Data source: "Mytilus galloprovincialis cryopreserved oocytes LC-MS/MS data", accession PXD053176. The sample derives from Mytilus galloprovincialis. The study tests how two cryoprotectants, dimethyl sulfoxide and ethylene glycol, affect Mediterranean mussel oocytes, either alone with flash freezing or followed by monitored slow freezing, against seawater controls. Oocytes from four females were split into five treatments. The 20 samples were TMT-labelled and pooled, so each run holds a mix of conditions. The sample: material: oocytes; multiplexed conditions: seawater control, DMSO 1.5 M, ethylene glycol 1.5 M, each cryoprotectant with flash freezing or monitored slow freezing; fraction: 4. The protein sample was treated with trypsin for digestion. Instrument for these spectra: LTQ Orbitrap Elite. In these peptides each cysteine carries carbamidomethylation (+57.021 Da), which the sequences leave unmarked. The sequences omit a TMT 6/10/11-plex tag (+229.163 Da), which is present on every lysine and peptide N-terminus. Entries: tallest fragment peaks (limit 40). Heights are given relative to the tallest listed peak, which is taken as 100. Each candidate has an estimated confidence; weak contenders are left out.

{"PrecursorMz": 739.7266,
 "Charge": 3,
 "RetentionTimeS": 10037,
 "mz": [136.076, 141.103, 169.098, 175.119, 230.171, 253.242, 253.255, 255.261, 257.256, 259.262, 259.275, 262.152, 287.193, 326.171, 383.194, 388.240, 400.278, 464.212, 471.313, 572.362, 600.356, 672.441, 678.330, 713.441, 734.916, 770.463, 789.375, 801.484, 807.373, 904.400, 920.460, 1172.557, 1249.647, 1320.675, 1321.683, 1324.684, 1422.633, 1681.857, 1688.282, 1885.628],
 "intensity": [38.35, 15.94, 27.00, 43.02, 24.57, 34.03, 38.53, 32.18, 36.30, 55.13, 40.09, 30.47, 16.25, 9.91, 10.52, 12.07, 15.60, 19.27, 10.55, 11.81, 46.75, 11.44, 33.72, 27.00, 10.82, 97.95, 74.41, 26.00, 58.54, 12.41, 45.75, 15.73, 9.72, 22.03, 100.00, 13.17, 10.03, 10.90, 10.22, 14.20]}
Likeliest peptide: GIAELGIYPAVDPLDSN[Deamidated]SR 95%
Formula: C95[13C]4H158N23[15N]O33; Precursor error: +2.3 ppm; Backbone bonds with an ion: 11 of 18; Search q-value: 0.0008; Measured neutral mass: 2216.158 Da; Residues the ladder does not order: I7-V11, P13-D15, S16-N17
Labelled peaks: b6 770.463, y7 789.375, b4 600.356, y1 175.119, imm(Y) 136.076, y2 262.152, b5 713.441, tag ion 230.171, y4 464.212, b1 287.193, b2 400.278, y8 904.400, a4 572.362, b3 471.313, PAVD internal 383.194, DPL internal 326.171